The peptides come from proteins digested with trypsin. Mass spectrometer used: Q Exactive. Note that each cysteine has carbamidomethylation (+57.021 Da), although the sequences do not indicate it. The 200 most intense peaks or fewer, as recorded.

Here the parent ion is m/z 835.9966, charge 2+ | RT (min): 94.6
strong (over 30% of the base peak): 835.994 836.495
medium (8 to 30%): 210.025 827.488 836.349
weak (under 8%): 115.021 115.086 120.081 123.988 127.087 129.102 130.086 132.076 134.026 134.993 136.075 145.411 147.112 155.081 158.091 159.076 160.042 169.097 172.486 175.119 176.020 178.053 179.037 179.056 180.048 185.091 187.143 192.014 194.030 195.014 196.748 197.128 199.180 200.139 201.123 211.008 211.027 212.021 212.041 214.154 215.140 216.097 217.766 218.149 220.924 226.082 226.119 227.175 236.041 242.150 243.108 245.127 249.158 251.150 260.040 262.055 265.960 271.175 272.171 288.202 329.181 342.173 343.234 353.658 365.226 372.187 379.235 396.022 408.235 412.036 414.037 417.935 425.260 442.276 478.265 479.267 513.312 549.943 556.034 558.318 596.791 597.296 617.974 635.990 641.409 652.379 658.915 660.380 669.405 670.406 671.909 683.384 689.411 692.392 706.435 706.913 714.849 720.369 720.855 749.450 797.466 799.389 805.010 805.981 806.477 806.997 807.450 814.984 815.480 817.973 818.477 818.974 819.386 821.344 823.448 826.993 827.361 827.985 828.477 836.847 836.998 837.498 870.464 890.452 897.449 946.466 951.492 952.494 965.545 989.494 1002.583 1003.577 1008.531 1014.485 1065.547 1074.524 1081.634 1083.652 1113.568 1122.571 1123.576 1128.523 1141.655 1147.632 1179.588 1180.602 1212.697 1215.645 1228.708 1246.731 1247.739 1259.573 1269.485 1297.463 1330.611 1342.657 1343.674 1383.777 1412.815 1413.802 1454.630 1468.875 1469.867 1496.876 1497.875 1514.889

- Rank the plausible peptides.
  QLSLARPQAPALHLR (0.99)

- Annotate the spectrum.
  y1+ +R 175.12; y2+ +L 288.20; y3+ +H 425.26; y6+ +PAL 706.44; y9+ +PQA 1002.58; y12++ +LAR 671.91; b2+ +QL 242.15; b3+ +S 329.18; b5+ +LA 513.31; b6+ +R 669.41; b9+ +PQA 965.55; b12+ +PAL 1246.73; b13+ +H 1383.78; b13++ 692.39; b14+ +L 1496.88; y1-NH3+ 158.09; y2-NH3+ 271.18; y3-NH3+ 408.24; y6-NH3+ 689.41; y10-NH3+ 1141.66; y11-NH3+ 1212.70; y13-NH3+ 1412.82; y13-NH3++ 706.91; b6-NH3+ 652.38; b11-H2O++ 558.32; b12-H2O+ 1228.71; b13-H2O++ 683.38; a2+ 214.15; a6+ 641.41; a14+ 1468.88; prec-H2O++ 826.99; prec-NH3++ 827.49; prec++ 835.99; b6+ isotope 670.41; prec-NH3++ isotope 827.99; prec++ isotope 836.50; prec++ 2nd isotope 837.00; prec++ 3rd isotope 837.50; b12+ isotope 1247.74; a14+ isotope 1469.87; b14+ isotope 1497.88